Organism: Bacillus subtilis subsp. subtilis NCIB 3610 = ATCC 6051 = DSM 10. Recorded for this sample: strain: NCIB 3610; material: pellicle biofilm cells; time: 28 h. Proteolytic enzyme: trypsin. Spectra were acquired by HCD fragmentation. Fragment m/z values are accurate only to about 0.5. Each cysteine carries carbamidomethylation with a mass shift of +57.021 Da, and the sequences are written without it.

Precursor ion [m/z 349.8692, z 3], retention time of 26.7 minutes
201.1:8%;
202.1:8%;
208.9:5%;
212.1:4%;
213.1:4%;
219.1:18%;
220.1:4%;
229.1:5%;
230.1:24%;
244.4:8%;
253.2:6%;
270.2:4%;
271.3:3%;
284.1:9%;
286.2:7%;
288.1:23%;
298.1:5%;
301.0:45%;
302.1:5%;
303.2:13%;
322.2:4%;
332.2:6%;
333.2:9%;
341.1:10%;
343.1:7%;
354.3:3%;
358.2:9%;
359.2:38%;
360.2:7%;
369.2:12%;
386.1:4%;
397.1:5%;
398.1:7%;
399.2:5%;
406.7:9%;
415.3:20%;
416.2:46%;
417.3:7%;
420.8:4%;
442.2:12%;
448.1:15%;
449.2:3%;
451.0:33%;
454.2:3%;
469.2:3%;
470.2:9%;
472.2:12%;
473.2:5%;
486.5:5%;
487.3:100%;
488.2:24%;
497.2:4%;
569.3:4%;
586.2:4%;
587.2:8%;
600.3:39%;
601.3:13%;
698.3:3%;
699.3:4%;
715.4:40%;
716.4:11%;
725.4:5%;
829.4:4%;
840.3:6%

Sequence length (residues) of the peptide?
It contains 9 residues.

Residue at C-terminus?
Lysine, K.

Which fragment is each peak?
| m/z | ion |
|---|---|
| 303.2 | y2 |
| 416.2 | y3 |
| 487.3 | y4 |
| 244.4 | y4++ |
| 600.3 | y5 |
| 715.4 | y6 |
| 358.2 | y6++ |
| 829.4 | y7 |
| 415.3 | y7++ |
| 451.0 | y8++ |
| 219.1 | b2 |
| 333.2 | b3 |
| 448.1 | b4 |
| 470.2 | y4-NH3 |
| 301.0 | y5++ or y8+++ |
| 406.7 | y7-NH3++ or y7-H2O++ |
| 417.3 | y3 iso1 |
| 449.2 | b4 iso1 |
| 488.2 | y4 iso1 |
| 601.3 | y5 iso1 |
| 716.4 | y6 iso1 |

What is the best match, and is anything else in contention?
FANDLALRK [99%]

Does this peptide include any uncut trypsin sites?
Missed after R8; count 1.

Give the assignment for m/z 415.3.
The annotation at m/z 415.3 is y7++, which stands for the last 7 residues (NDLALRK), charge 2+.

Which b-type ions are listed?
b2, b3 and b4.